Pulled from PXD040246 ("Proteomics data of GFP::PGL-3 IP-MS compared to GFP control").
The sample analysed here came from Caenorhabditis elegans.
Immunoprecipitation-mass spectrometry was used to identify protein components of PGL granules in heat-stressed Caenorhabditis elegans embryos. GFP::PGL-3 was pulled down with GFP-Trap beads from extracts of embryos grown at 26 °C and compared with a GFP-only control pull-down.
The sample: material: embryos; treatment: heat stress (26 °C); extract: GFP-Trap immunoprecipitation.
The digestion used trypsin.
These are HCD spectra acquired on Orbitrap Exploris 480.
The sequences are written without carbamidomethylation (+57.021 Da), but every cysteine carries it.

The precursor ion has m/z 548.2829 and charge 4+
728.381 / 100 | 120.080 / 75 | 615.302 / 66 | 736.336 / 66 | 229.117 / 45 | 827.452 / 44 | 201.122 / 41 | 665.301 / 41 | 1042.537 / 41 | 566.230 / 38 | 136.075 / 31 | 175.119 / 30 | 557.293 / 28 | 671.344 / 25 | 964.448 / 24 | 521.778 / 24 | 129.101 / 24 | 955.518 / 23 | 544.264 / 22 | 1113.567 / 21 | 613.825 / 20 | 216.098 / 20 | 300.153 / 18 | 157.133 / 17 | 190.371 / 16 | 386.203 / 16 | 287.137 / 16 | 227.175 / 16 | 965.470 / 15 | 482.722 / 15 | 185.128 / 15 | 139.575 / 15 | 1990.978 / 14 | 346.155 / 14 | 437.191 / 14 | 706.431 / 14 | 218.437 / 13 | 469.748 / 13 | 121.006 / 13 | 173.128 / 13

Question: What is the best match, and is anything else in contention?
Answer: GHNQEVALDLASQVIATHMR
Certainty: 99%

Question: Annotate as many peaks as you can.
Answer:
157.133	AL-CO internal
175.119	y_1
185.128	AL internal
201.122	EV-CO internal
216.098	SQ internal
229.117	EV internal
287.137	ASQ internal
300.153	EVA internal
386.203	ASQV internal
437.191	b_4
469.748	y_8-NH3^2
482.722	b_9^2
521.778	y_9^2
544.264	y_4
557.293	y_10^2
566.230	b_5
613.825	y_11^2
615.302	y_5
665.301	b_6
671.344	y_12^2
728.381	y_6
736.336	b_7
827.452	y_7
955.518	y_8
964.448	b_9
1042.537	y_9
1113.567	y_10